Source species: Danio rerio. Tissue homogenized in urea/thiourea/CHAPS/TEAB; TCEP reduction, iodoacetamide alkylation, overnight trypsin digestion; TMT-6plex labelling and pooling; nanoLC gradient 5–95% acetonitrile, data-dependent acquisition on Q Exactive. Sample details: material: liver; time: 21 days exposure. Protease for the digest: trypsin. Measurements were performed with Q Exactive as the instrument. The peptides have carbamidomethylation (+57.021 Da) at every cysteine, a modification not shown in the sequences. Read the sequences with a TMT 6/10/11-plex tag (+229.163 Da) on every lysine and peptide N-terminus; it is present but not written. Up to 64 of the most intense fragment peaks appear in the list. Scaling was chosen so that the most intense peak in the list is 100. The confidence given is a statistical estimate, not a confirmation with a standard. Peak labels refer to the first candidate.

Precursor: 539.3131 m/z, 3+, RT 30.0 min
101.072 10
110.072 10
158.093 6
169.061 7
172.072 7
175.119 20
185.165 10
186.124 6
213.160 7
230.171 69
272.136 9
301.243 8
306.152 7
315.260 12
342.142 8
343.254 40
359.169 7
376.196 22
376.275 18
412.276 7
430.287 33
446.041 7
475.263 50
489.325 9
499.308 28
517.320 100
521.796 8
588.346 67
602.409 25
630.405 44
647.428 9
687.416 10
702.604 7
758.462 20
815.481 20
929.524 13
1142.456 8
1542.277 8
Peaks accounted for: y1 +R at 175.119, y3 +SN at 376.196, y4 +V at 475.263, y5 +I at 588.346, y6 +V at 687.416, b1 +I at 343.254, b2 +S at 430.287, b3 +S at 517.320, b4 +I at 630.405, b5 +Q at 758.462, b6 +G at 815.481, b7 +N at 929.524, y1-NH3 at 158.093, y2-NH3 at 272.136, y3-NH3 at 359.169, b2-H2O at 412.276, b3-H2O at 499.308, a1 at 315.260, a3 at 489.325, a4 at 602.409, internal GN at 172.072, internal VI-CO at 185.165, internal VI at 213.160, immonium Q at 101.072, tag ion at 230.171
Assignment: ISSIQGNVIVSNR, 99%
Formula: C66[13C]4H123N20[15N]O22
Mass error: -5.0 ppm
Matched intensity: 85%
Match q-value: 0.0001
Organism: Danio rerio
Observed mass: 1614.917 Da